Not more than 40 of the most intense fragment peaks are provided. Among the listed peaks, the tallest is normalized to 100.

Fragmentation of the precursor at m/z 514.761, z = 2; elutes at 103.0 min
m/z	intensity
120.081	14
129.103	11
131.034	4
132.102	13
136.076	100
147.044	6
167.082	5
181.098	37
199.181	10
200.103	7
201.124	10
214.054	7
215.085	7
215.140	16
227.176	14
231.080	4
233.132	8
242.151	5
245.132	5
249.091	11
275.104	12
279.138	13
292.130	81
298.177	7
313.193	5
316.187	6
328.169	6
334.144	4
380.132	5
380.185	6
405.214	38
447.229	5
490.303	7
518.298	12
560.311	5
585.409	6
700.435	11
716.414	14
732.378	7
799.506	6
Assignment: YQIIMTM(ox)I
Confidence in the match: 0.99
Other contenders: nothing close
Molecular formula: C46H77N9O13S2
Explained intensity: 68%
From protein: Acyl-CoA 6-desaturase (FADS2, O95864)
Observed mass: 1027.507 Da
Order not fixed by the main ion series: Y1-Q2
Interpreted peaks:
  136.076 Y immonium
  292.130 b2
  405.214 b3
  215.140 y2-64
  227.176 internal II
  279.138 y2
  132.102 y1
  275.104 b2-17
  518.298 b4
  249.091 internal TM(ox)
  199.181 internal II-28
  490.303 a4
  732.378 b6-18
  380.185 y3
  316.187 y3-64
  447.229 y4-64
  242.151 internal QI
  380.132 internal MTM(ox)
  245.132 internal IM
  560.311 y5-64
  231.080 internal TM(ox)-18

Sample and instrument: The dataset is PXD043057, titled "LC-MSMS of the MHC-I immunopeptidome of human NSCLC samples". Biological source: Homo sapiens. The sample: material: lung tumor tissue; clinical group: non-small cell lung carcinoma; extract: MHC class I immunoprecipitation (W6/32), eluted peptides. No enzymatic digestion preceded the measurement of these peptides. Spectrometer: orbitrap.